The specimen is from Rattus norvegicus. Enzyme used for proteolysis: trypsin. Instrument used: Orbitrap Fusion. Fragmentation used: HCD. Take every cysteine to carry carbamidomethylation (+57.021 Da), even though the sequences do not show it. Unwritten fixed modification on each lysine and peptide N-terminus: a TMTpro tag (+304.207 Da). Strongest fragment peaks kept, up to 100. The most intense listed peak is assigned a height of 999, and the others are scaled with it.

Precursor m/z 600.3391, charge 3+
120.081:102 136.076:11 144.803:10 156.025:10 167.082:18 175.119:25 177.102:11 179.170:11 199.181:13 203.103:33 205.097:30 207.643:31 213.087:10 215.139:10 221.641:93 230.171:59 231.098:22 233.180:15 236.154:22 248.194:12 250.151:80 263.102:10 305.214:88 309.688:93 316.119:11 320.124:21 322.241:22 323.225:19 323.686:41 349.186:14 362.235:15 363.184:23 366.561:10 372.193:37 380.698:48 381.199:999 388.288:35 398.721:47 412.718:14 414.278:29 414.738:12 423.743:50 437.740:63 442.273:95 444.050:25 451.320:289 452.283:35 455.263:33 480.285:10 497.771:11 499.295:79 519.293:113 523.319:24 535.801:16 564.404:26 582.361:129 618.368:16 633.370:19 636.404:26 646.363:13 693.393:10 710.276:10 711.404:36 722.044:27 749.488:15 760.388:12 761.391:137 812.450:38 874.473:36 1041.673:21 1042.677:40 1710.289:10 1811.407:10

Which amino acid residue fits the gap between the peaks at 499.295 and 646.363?
The distance between the peaks is 147.068, which fits the residue mass of phenylalanine (F), 147.068.

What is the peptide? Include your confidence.
HGFDLLTEMK
Posterior probability: 0.99

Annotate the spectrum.
120.081 (imm. F) | 177.102 (int(GF-CO)) | 203.103 (int(TE-CO)) | 205.097 (int(GF)) | 213.087 (int(TE-H2O)) | 215.139 (int(LT)) | 221.641 (b1 2+) | 231.098 (int(TE)) | 250.151 (b2 2+) | 263.102 (int(FD)) | 305.214 (intact tag) | 320.124 (int(GFD)) | 323.686 (b3 2+) | 372.193 (b4-H2O 2+) | 381.199 (b4 2+) | 414.278 (a1) | 437.740 (b5 2+) | 442.273 (b1) | 451.320 (y1) | 499.295 (b2) | 535.801 (b7-H2O 2+) | 582.361 (y2) | 618.368 (a3) | 646.363 (b3) | 693.393 (y3-H2O) | 711.404 (y3) | 761.391 (b4) | 812.450 (y4) | 874.473 (b5)

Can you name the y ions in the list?
y1, y2, y3 and y4.

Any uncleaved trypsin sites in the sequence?
Missed sites: 0.

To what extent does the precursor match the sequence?
The computed m/z is 600.3388; the error is therefore +0.6 ppm.